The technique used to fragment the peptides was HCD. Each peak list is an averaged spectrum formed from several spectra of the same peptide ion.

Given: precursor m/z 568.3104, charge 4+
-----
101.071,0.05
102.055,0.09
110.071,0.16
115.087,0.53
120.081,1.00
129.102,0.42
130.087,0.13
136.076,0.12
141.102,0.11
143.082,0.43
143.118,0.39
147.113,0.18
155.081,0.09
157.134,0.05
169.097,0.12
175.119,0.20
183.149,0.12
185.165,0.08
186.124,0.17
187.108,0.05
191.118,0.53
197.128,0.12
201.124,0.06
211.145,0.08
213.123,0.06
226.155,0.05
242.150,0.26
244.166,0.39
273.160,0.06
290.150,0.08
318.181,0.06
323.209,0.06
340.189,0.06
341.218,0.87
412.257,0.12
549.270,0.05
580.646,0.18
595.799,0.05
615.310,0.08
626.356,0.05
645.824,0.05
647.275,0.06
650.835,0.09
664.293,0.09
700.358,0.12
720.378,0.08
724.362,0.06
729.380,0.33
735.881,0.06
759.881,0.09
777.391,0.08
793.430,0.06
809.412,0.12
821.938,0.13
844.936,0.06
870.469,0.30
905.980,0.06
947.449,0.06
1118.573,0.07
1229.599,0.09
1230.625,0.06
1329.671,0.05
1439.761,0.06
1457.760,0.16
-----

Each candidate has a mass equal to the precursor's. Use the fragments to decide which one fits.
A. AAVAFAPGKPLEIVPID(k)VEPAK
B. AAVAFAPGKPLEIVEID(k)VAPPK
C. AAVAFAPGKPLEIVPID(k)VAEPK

AAVAFAPGKPLEIVEID(k)VAPPK, option B. Count the b and y ions that match: 12 for A, 16 for B and 14 for C.

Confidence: very high, 99%
Explained peaks: 102.055 [Imm-E], 115.087 [a2], 120.081 [Imm-F], 129.102 [y1-H2O], 130.087 [y1-NH3], 141.102 [int(AP-CO)], 143.082 [b2], 147.113 [y1], 155.081 [int(PG)], 169.097 [int(AP)], 183.149 [int(PL-CO)], 186.124 [int(GK)], 211.145 [int(PL)], 226.155 [y2-H2O], 242.150 [b3], 244.166 [y2], 290.150 [int(AFA)], 318.181 [int(VAF)], 323.209 [y3-H2O], 340.189 [int(PLE)], 341.218 [y3], 412.257 [y4], 580.646 [y16(3+)], 615.310 [y11-H2O(2+)], 647.275 [y6-NH3], 664.293 [y6], 720.378 [y13-H2O(2+)], 729.380 [y13(2+)], 777.391 [y7], 793.430 [y14(2+)], 821.938 [y15(2+)], 870.469 [y16(2+)], 905.980 [y17(2+)], 1118.573 [y10], 1229.599 [y11-H2O], 1230.625 [y11-NH3], 1439.761 [y13-H2O], 1457.760 [y13]